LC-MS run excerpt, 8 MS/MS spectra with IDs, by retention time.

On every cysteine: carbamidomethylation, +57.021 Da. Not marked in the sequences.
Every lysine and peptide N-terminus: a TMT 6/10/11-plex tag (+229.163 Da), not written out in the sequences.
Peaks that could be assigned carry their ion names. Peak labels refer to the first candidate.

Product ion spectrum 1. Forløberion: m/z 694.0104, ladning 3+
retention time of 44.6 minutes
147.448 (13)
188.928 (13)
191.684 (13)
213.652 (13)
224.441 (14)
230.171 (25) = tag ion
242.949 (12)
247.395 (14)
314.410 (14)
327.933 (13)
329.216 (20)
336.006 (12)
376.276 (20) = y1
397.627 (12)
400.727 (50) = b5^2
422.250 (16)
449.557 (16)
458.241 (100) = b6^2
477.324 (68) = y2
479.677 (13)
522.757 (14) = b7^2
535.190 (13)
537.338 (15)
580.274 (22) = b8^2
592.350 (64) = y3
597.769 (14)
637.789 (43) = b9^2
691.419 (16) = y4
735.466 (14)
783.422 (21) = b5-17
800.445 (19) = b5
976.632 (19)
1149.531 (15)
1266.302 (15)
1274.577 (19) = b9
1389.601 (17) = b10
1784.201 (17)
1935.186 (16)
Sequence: RVAEDDEDDDVDTK
Assignment confidence: 99%

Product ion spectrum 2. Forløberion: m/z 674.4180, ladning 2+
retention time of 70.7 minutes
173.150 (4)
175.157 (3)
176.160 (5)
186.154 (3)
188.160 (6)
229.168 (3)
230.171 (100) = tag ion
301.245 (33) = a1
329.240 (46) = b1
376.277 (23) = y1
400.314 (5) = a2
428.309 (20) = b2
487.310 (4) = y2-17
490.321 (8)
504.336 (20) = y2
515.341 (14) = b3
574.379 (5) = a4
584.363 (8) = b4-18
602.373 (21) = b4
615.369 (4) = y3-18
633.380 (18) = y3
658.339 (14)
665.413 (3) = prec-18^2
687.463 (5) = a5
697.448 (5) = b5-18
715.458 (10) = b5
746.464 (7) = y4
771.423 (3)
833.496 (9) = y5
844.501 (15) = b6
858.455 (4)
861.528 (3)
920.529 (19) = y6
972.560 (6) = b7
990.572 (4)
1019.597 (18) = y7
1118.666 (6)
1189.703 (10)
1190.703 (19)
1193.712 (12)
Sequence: VVSSIEQK
Assignment confidence: 99%

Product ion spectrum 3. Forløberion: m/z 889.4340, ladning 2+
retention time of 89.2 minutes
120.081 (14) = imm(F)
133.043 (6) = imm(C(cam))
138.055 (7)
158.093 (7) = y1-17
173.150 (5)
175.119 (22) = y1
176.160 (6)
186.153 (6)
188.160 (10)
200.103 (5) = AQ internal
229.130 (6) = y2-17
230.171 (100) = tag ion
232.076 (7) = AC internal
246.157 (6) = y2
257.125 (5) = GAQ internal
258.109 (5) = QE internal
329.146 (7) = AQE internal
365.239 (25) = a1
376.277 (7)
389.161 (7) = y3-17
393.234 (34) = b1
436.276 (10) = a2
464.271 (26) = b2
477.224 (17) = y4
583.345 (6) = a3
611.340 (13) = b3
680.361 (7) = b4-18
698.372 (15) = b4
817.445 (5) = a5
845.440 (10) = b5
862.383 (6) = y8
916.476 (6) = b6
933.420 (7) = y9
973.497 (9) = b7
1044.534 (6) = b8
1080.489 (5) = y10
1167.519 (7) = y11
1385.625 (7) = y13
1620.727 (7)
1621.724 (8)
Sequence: YAFSFAGAQEACAR
Assignment confidence: 99%

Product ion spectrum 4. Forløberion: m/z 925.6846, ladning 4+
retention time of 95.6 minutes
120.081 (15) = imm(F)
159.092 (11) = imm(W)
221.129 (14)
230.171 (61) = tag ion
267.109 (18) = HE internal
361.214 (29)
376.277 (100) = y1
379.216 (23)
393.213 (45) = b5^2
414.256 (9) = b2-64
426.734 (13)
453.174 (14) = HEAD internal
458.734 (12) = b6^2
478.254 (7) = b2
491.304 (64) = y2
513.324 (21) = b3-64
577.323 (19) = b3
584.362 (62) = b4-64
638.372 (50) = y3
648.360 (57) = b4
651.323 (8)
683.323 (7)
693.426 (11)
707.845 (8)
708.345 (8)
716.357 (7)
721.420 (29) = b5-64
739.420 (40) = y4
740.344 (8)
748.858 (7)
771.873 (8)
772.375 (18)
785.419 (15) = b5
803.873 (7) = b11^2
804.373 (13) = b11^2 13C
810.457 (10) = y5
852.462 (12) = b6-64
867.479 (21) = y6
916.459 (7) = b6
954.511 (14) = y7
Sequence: M[+15.9949]TVAHMWFDNQIHEADTTEDQSGATFDK
Assignment confidence: 90%

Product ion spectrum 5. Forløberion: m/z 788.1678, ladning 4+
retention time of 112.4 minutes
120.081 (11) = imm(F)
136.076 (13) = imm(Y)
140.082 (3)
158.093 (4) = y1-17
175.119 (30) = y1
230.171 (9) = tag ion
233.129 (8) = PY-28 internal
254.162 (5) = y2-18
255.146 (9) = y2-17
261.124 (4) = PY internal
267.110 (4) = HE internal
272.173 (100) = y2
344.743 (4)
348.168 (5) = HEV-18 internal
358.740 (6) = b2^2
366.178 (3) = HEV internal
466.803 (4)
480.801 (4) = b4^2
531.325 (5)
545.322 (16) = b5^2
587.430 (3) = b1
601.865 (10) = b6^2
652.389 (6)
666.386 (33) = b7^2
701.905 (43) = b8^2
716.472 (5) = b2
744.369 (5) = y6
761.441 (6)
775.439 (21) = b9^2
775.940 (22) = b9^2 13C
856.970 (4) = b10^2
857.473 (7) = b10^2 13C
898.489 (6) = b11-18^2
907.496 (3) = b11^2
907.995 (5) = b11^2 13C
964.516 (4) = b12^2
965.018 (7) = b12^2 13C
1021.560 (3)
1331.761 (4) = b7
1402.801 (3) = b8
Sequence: KEPFELEAFYTNLHEVPYPDPR
Assignment confidence: 99%

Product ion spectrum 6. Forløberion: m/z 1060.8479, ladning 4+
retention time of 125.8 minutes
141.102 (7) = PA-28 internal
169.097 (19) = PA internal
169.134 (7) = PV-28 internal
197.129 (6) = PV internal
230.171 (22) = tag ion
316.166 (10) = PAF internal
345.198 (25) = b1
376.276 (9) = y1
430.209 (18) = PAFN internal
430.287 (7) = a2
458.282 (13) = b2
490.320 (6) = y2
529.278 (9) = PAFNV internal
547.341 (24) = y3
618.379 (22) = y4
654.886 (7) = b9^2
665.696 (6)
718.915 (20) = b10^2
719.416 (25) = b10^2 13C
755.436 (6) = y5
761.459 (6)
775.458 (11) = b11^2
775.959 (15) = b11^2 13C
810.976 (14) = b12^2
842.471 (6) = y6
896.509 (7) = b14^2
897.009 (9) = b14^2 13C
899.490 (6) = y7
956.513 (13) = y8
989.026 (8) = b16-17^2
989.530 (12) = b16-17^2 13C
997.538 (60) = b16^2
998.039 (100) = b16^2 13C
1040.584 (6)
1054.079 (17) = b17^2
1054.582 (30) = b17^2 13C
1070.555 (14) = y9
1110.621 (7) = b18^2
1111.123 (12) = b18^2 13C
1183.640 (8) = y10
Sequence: DLPLYRHIAQLAGNSDLILPVPAFNVINGGSHAGNK
Assignment confidence: 99%

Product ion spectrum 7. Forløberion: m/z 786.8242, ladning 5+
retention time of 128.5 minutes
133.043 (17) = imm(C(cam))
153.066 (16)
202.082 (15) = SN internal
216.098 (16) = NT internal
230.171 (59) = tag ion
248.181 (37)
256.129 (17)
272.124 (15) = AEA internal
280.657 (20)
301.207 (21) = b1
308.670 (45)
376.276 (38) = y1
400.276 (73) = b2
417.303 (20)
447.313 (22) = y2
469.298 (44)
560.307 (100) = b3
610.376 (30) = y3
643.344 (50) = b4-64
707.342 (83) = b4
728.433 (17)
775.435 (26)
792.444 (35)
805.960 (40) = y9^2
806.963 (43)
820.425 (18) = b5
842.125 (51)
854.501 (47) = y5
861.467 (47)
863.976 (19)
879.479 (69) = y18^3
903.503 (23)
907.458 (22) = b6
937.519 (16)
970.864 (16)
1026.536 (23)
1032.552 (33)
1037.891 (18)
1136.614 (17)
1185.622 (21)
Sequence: AVCM[+15.9949]LSNTTAIAEAWARLDHKFDLMYAK
Assignment confidence: 90%

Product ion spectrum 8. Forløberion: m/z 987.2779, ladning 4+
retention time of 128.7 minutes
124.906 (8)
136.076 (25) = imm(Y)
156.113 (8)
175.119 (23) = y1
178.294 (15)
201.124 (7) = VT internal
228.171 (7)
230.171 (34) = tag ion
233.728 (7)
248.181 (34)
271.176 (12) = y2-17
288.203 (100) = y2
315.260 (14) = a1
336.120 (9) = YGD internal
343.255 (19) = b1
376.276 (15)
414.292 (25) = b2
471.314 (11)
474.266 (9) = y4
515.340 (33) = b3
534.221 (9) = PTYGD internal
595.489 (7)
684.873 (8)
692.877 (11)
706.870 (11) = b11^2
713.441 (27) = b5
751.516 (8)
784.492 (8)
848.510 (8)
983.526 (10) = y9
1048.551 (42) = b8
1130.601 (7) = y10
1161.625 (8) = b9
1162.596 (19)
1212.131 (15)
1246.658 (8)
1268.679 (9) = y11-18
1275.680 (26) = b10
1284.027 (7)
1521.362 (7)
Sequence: LATPTYGDLNHLVSATMSGVTTSLRFPGQLNADLR
Assignment confidence: 90%

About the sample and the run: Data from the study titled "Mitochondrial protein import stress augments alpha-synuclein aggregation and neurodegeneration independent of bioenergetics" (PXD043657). Sample source (organism): Mus musculus. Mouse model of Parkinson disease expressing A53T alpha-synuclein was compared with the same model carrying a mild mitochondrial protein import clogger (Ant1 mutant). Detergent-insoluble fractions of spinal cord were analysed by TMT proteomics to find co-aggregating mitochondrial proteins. Recorded for this sample: material: spinal cord, Triton X-100 insoluble fraction; extract: 0.5% Triton X-100 insoluble fraction. The digest was prepared with trypsin. The mass spectrometer was Orbitrap Fusion Lumos.